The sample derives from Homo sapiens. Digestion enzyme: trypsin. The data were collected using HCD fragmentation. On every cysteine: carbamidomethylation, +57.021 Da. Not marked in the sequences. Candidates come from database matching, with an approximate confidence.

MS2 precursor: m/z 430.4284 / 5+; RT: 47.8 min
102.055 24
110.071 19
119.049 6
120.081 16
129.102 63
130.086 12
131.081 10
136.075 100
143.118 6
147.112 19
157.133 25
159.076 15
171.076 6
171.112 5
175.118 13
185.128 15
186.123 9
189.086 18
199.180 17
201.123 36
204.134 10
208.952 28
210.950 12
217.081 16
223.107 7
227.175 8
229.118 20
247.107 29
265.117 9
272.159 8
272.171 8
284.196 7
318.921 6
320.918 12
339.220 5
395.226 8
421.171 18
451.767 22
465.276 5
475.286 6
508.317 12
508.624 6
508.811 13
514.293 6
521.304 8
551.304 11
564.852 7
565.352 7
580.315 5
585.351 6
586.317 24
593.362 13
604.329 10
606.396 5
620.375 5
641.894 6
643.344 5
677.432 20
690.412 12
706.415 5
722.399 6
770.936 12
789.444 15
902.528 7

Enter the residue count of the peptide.
Residues: 19.

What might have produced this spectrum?
1. VEYSEEELKTHISKGTLGK	99%

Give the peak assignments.
136.08 → Y immonium
129.10 → y1-H2O
201.12 → a2
586.32 → y16³⁺
102.06 → E immonium
229.12 → b2
147.11 → y1
110.07 → H immonium
690.41 → y7
130.09 → y1-NH3
770.94 → y14²⁺
204.13 → y2
186.12 → y2-H2O
272.16 → internal GTL
521.30 → y10²⁺
475.29 → y5
641.89 → y12²⁺
585.35 → y11²⁺
514.29 → y14³⁺
706.42 → y13²⁺

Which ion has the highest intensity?
m/z 136.075 is identified as Y immonium, representing the immonium ion of tyrosine.

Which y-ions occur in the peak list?
y1, y2, y5, y7, y10, y11, y12, y13, y14 and y16.

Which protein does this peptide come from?
X-ray repair cross-complementing protein 6 (XRCC6, P12956), residues 557 to 575.

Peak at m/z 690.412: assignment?
The annotation at m/z 690.412 is y7, which stands for the last 7 residues (SKGTLGK), charge 1+.